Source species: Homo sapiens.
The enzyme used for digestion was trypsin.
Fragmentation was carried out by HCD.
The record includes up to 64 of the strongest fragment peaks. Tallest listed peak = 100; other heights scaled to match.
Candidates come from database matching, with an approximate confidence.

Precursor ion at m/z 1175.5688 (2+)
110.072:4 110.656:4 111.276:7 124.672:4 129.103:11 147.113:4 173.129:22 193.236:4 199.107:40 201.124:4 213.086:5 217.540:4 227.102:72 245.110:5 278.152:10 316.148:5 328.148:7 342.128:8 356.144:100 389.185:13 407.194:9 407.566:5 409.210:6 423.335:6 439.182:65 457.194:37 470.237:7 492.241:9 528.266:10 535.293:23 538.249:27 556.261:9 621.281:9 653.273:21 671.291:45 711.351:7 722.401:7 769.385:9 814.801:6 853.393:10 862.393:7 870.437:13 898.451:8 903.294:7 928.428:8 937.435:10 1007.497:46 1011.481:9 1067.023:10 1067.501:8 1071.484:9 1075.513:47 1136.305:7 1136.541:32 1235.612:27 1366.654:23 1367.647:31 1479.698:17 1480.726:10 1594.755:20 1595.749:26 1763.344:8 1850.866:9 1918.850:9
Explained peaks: 147.113 [y1], 278.152 [y2], 407.194 [y3], 535.293 [y4], 769.385 [y6], 870.437 [y7], 1007.497 [y8], 1136.541 [y9], 1235.612 [y10], 1366.654 [y11], 1594.755 [y13], 1075.513 [y18 2+], 201.124 [b2], 556.261 [b5], 1480.726 [b13], 129.103 [y1-H2O], 389.185 [y3-H2O], 409.210 [b4-H2O], 538.249 [b5-H2O], 853.393 [b8-H2O], 173.129 [a2], 528.266 [a5], 316.148 [int TVD], 356.144 [int PEE], 457.194 [int PEET], 671.291 [int PEETVD], 110.072 [immonium H], 1367.647 [y11 isotope], 1595.749 [y13 isotope]
Best match: SLPEETVDLMVEHTSFKEMK
Confidence: confident
PTMs: none
Elemental formula: C102H164N24O35S2
Calculated monoisotopic mass: 2349.1232 Da
Precursor mass error: -0.1 ppm
From protein: Sulfotransferase 1A2 (SULT1A2, P50226)
Protein positions: 214-233
Taxon: Homo sapiens
Residues the ladder does not order: S1-L2, P3-E5, T6-V7, D8-L9, S15-F16